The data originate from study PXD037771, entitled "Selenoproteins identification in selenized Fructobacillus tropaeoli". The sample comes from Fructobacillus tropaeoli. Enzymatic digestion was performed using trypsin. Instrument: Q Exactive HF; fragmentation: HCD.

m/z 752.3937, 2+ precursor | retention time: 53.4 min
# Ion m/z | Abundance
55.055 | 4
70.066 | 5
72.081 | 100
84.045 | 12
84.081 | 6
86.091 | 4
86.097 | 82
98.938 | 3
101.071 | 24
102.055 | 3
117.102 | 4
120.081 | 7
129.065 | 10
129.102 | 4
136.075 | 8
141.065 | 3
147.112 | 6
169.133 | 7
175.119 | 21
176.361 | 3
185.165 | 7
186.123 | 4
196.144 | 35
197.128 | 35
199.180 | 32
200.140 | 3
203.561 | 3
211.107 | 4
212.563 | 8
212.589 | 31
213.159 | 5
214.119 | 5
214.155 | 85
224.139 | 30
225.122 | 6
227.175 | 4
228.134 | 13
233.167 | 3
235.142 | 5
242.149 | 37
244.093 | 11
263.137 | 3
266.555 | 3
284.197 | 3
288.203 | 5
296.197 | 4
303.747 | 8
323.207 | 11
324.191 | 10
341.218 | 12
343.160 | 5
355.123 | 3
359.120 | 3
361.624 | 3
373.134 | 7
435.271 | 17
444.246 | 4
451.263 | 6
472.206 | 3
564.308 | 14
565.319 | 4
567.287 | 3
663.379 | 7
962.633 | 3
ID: QIVQDEQVEFIR
ID confidence: firm
Mods: none; Molecular formula: C66H106N18O22; Error: -0.0 ppm; Residues the ladder does not order: Q1-I2, Q4-Q7
Annotation: 175.119 [y1]; 288.203 [y2]; 435.271 [y3]; 564.308 [y4]; 663.379 [y5]; 242.149 [b2]; 341.218 [b3]; 224.139 [b2-18]; 225.122 [b2-17]; 323.207 [b3-18]; 324.191 [b3-17]; 451.263 [b4-18]; 101.071 [a1]; 214.155 [a2]; 185.165 [IV-28 internal]; 200.140 [VQ-28 internal]; 213.159 [IV internal]; 228.134 [VQ internal]; 244.093 [QD internal]; 343.160 [VQD internal]; 355.123 [QDE-18 internal]; 373.134 [QDE internal]; 472.206 [VQDE internal]; 72.081 [immonium V]; 84.045 [immonium E-18]; 86.097 [immonium L/I]; 102.055 [immonium E]; 120.081 [immonium F]